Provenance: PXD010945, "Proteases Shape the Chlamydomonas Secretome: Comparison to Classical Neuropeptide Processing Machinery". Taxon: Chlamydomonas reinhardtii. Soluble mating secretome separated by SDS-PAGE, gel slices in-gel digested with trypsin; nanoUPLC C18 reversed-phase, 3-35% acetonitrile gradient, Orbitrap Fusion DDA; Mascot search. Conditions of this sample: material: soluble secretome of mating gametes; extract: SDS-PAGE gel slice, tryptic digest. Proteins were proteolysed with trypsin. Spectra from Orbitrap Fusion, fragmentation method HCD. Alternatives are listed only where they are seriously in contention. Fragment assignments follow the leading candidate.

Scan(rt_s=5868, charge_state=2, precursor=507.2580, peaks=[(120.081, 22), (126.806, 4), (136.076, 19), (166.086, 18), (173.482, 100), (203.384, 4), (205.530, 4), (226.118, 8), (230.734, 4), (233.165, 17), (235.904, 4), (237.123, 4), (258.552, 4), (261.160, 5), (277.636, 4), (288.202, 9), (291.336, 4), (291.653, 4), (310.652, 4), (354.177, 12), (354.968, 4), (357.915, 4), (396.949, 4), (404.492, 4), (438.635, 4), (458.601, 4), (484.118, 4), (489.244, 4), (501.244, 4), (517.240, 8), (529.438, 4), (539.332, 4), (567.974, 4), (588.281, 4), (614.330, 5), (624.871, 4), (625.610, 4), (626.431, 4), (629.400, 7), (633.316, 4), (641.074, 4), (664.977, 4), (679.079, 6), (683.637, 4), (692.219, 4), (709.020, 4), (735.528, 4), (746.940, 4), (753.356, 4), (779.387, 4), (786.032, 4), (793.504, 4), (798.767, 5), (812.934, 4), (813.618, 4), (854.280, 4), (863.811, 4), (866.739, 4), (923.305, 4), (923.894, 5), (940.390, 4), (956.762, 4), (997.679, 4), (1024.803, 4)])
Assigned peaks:
| m/z | ion |
|---|---|
| 166.09 | y1 +F |
| 237.12 | y2 +A |
| 753.36 | y6 |
| 261.16 | b2 +IF |
| 614.33 | b5 +PQQ |
| 233.17 | a2 |
| 354.18 | PQQ internal |
| 501.24 | FPQQ internal |
| 517.24 | PQQY internal |
| 588.28 | PQQYA internal |
| 120.08 | imm F |
| 136.08 | imm Y |
First choice: IFPQQYAF
Match probability: 55%
Competing matches: none found